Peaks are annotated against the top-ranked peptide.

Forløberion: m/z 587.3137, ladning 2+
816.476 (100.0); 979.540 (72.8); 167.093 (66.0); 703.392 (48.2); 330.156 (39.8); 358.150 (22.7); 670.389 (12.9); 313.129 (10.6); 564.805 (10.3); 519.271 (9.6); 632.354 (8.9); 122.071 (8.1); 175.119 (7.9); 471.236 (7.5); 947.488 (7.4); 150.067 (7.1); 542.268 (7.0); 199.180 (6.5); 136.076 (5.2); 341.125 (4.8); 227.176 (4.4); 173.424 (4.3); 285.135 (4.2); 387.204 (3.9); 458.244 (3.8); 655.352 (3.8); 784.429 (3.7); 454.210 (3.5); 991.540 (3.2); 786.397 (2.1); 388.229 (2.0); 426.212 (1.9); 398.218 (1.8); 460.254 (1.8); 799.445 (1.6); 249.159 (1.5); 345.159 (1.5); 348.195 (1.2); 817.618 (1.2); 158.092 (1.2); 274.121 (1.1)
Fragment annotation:
  175.119 y1
  388.229 y4
  519.271 y5
  632.354 y6
  703.392 y7
  816.476 y8
  979.540 y9
  358.150 b2
  471.236 b3
  542.268 b4
  655.352 b5
  786.397 b6
  158.092 y1-NH3
  799.445 y8-NH3
  167.093 a1
  330.156 a2
  274.121 int. MAA
  345.159 int. MAAA
  348.195 int. YIA
  387.204 int. AIMA
  136.076 immonium Y
First choice: H[+57.0215]YIAIMAAAR
Certainty: likely
Not ruled out: [+57.0215]-HYIAIMAAAR (unlikely)

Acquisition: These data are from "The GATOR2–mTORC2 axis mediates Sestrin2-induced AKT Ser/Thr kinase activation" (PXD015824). Source species: Homo sapiens. Experimental condition: strain: HepG2; material: cell lysate; extract: anti-Flag pull-down; time: 24 h after adenovirus. Digestion of the proteins employed trypsin. Measured on Orbitrap Fusion (HCD).